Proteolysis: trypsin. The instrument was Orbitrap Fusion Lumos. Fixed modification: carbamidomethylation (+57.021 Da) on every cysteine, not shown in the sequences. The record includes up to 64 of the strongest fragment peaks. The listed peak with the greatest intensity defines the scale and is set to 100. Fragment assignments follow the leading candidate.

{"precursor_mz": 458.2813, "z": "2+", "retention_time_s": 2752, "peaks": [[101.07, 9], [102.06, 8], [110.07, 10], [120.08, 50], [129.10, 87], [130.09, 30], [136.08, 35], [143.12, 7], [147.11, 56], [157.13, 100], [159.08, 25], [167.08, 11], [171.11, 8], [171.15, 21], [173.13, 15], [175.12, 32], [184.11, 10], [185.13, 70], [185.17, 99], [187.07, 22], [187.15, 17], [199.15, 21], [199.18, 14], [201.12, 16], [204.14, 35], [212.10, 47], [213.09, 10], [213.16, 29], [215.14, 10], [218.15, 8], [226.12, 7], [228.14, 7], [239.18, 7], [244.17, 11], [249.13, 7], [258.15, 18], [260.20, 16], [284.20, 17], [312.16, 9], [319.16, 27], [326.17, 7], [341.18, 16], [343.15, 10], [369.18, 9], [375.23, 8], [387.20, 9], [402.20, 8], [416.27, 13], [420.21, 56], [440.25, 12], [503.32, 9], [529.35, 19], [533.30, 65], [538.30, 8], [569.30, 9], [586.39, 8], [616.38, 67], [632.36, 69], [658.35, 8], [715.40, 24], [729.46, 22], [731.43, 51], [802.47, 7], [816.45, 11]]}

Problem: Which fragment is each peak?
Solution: 147.11: y1 +K, 204.14: y2 +G, 319.16: y3 +D, 420.21: y4 +T, 533.30: y5 +I, 632.36: y6 +V, 731.43: y7 +V, 802.47: y8 +A, 185.13: b2 +LA, 284.20: b3 +V, 129.10: y1-H2O, 130.09: y1-NH3, 402.20: y4-H2O, 258.15: y5-H2O++, 157.13: a2

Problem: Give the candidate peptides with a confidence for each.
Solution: LAVVITDGK
ID confidence: almost certain, 99%

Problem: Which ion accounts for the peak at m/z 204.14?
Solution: The peak at m/z 204.14 comes from y2, that is, the last 2 residues (GK), charge 1+.

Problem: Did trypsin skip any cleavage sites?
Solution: No site was missed.

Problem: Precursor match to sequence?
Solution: The expected m/z is 458.2791, making the error +4.8 ppm.